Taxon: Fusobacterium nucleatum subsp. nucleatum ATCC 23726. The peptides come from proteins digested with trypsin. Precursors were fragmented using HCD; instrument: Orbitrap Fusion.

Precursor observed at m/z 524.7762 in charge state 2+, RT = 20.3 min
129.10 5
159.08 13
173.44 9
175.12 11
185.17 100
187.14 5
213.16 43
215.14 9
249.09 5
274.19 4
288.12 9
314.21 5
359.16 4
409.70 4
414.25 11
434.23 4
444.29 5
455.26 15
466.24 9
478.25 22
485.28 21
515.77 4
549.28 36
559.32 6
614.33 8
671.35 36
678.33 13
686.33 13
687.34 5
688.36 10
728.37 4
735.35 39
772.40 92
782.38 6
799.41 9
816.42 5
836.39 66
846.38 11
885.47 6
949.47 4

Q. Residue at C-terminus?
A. Arginine, i.e. R.

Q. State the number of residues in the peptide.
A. Residues: 10.

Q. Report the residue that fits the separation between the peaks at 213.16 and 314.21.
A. That is a gap of 101.05, so it matches threonine (T) (residue mass 101.05).

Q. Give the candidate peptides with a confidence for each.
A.
  VLTGEAGM[Oxidation]VR (very strong)

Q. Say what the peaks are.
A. 175.12 [y1 +R], 274.19 [y2 +V], 478.25 [y4 +GM[Oxidation]], 549.28 [y5 +A], 678.33 [y6 +E], 735.35 [y7 +G], 836.39 [y8 +T], 949.47 [y9 +L], 213.16 [b2 +VL], 314.21 [b3 +T], 414.25 [y4-CH4SO], 485.28 [y5-CH4SO], 614.33 [y6-CH4SO], 671.35 [y7-CH4SO], 772.40 [y8-CH4SO], 409.70 [y8-H2O 2+], 466.24 [y9-H2O 2+], 185.17 [a2], 515.77 [prec-H2O 2+], 159.08 [internal TG], 187.14 [internal LT-CO], 215.14 [internal LT], 288.12 [internal TGE]

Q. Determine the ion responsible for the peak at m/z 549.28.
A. m/z 549.28 is due to y5, that is, the last 5 residues (AGMVR), charge 1+.

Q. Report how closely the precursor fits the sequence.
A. The calculated m/z equals 524.7764; accordingly, the error equals -0.4 ppm.

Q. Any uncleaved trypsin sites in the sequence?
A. Missed cleavages: none.